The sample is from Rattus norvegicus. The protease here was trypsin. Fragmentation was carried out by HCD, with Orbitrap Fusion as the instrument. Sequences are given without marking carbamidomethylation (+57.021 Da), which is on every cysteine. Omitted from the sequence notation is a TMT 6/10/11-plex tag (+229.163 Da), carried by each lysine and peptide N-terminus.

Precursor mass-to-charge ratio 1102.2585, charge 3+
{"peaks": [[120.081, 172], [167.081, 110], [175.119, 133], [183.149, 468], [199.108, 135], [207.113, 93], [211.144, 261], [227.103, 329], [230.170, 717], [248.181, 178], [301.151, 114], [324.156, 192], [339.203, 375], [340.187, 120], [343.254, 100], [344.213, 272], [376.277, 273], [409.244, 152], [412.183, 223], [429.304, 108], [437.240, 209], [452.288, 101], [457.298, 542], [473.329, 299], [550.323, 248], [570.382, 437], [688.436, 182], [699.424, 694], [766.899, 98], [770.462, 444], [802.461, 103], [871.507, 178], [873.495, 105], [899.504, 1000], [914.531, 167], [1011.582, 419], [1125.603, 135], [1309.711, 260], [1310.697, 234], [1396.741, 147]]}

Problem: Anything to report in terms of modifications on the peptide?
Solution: No, nothing to report.

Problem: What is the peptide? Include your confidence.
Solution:
- NLIEAEPEGQPLQLFSPSNPPEIIISSR (prob. 0.99)

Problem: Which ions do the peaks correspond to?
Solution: y1 (175.119); y6 (688.436); y7²⁺ (409.244); y8 (914.531); y9 (1011.582); y12 (1309.711); y13 (1396.741); b1 (344.213); b2 (457.298); b3 (570.382); b4 (699.424); b5 (770.462); b6 (899.504); b8 (1125.603); a2 (429.304); a6 (871.507); internal-PL-CO (183.149); internal-EP-CO (199.108); internal-PL (211.144); internal-EP (227.103); internal-PPE (324.156); internal-QPL (339.203); internal-PEI (340.187); internal-PEGQ (412.183); internal-PPEI (437.240); internal-PLQL (452.288); internal-PPEII (550.323); imm. F (120.081); cleaved tag (230.170)

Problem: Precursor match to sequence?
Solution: Using the theoretical m/z of 1102.2591, one obtains an error of -0.5 ppm.

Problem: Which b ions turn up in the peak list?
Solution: b1, b2, b3, b4, b5, b6 and b8.

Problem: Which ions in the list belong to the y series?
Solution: y1, y6, y7, y8, y9, y12 and y13.

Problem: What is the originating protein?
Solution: Small conductance calcium-activated potassium channel protein 3 (Kcnn3, P70605), residues 198 to 225.